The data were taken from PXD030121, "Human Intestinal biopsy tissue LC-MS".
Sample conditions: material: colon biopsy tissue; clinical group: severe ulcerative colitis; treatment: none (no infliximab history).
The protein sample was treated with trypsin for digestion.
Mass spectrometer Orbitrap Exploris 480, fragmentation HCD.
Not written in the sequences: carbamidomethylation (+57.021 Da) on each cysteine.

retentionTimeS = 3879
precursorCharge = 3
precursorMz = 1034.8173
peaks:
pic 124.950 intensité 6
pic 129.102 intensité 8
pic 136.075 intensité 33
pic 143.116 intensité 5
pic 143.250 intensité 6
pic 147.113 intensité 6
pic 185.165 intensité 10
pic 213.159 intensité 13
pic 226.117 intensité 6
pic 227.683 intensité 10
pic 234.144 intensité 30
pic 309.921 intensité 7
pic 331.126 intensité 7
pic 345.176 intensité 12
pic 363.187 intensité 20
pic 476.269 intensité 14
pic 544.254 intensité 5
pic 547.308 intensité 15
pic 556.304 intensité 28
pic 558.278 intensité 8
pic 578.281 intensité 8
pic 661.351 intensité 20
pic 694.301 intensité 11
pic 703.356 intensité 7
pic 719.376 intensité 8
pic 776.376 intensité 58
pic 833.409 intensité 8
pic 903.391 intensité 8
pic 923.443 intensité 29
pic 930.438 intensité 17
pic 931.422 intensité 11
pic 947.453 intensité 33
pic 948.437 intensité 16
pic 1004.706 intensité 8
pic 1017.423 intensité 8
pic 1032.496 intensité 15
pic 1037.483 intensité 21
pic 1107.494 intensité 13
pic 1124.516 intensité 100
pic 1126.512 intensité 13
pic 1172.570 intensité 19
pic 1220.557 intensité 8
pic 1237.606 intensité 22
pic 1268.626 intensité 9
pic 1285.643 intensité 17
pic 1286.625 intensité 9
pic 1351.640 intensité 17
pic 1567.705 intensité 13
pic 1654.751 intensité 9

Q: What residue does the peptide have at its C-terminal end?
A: The residue is lysine (K).

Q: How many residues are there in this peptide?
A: Number of residues: 28.

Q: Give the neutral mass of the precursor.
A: 3101.430 Da [(m/z − 1.00728) × 3].

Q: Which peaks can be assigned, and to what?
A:
m/z 147.113: y1
m/z 234.144: y2
m/z 363.187: y3
m/z 476.269: y4
m/z 547.308: y5
m/z 661.351: y6
m/z 776.376: y7
m/z 923.443: y8
m/z 1037.483: y9
m/z 1124.516: y10
m/z 1237.606: y11
m/z 1351.640: y12
m/z 1567.705: y14
m/z 1654.751: y15
m/z 213.159: b2
m/z 556.304: b5
m/z 719.376: b6
m/z 833.409: b7
m/z 947.453: b8
m/z 1172.570: b11
m/z 1285.643: b12
m/z 129.102: y1-H2O
m/z 345.176: y3-H2O
m/z 1107.494: y10-NH3
m/z 1220.557: y11-NH3
m/z 1126.512: y21-H2O++
m/z 930.438: b8-NH3
m/z 1268.626: b12-NH3
m/z 185.165: a2
m/z 226.117: internal PAG
m/z 331.126: internal SEN
m/z 136.075: immonium Y

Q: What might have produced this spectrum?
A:
* VITNQYNNPAGLYSSENISNFN(+0.98)NALESK - very likely, 95%
* VITNQYNNPAGLYSSENISNFNN(+0.98)ALESK - long shot, 5%

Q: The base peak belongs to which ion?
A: The peak at m/z 1124.516 is assigned to y10, which represents the last 10 residues (SNFNNALESK), charge 1+.

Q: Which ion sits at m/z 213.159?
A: m/z 213.159 represents b2, namely the first 2 residues (VI), charge 1+.

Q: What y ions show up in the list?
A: y1, y2, y3, y4, y5, y6, y7, y8, y9, y10, y11, y12, y14 and y15.

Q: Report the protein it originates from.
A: PDZ and LIM domain protein 1 (PDLIM1, O00151), residues 139 to 166.